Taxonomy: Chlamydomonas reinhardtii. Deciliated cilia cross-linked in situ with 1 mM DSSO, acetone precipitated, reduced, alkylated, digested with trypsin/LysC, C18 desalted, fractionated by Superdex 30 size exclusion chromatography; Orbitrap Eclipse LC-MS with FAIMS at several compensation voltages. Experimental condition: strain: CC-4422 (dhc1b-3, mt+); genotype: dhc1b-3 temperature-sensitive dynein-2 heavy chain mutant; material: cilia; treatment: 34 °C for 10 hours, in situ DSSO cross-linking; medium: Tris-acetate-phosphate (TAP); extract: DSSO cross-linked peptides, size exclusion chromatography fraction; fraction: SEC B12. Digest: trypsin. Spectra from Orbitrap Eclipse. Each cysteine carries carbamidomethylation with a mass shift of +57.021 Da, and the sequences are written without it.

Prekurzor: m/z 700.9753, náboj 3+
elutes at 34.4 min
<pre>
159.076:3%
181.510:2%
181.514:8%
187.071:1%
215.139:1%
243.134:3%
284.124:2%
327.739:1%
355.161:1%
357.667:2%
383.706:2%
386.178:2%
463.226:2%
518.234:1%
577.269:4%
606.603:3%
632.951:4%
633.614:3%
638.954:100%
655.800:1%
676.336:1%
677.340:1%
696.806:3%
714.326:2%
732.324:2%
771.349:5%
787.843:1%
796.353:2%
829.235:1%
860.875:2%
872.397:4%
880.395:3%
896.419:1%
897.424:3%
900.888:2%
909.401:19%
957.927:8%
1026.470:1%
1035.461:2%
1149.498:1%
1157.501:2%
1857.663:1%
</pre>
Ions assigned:
* 638.954 = y17(3+)
* 909.401 = y16(2+)
* 957.927 = y17(2+)
* 771.349 = y7
* 872.397 = y8
* 577.269 = y5
* 696.806 = y12(2+)
* 606.603 = y16(3+)
* 159.076 = a2
* 860.875 = y15(2+)
* 796.353 = y14(2+)
* 284.124 = b3
* 900.888 = y16-NH3(2+)
* 714.326 = y6
* 1035.461 = y9
* 463.226 = y4
* 732.324 = y13(2+)
* 357.667 = y6(2+)
* 386.178 = y7(2+)
* 787.843 = y14-NH3(2+)
* 1149.498 = y10
* 187.071 = b2
* 355.161 = int. PEQ
* 518.234 = y9(2+)
Top hit: DAPPEQAGWNYTGHNSNSR
Confidence: 0.99
Could also be: none
PTMs: none
Chemical formula: C88H125N29O32
Precursor mass error: -0.2 ppm
Share of listed intensity explained: 82%
Cleavages seen: 13 of 18
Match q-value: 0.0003
Source protein: Uncharacterized protein (CHLRE_13g563100v5, A8HR90)
Taxon: Chlamydomonas reinhardtii
Order not fixed by the main ion series: D1-A2, G8-W9, S16-R19